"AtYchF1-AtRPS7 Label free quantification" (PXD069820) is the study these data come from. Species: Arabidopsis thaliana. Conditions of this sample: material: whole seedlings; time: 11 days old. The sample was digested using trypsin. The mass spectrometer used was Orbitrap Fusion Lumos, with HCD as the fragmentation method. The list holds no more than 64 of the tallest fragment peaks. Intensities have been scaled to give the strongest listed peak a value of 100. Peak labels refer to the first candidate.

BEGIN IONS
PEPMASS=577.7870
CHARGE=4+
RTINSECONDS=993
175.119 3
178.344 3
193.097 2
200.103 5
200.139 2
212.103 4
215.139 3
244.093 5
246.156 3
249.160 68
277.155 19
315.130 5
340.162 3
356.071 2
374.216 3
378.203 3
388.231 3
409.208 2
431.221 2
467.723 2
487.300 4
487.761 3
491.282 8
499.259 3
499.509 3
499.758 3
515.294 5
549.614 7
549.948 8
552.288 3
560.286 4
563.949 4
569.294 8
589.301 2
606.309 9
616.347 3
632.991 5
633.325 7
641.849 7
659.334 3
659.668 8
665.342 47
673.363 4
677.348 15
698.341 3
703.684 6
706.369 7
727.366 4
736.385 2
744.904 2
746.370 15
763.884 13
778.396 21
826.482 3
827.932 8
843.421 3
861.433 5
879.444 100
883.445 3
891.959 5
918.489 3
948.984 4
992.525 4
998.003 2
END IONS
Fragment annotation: 175.119 y1+, 200.103 b3+, 244.093 internal-GAD, 246.156 y2+, 315.130 b4+, 340.162 internal-PNQ, 388.231 y4+, 487.300 y5+, 552.288 y15+++, 616.347 y6+, 632.991 y17+++, 633.325 y17+++ iso1, 641.849 y12++, 665.342 y18+++, 703.684 y19+++, 706.369 y13++, 727.366 y20+++, 746.370 y21+++, 763.884 y14++, 826.482 y8+, 827.932 y15++, 883.445 y16-NH3++, 891.959 y16++, 948.984 y17++
ID: AGADPNQKDEEGNRPLEVAAAR
Chance of being right: 0.99
Modifications: none
Explained intensity: 32%
Backbone bonds with an ion: 16 of 21
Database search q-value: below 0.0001
Observed mass: 2307.119 Da
Residues whose order the peaks leave open: E11-R14, P15-L16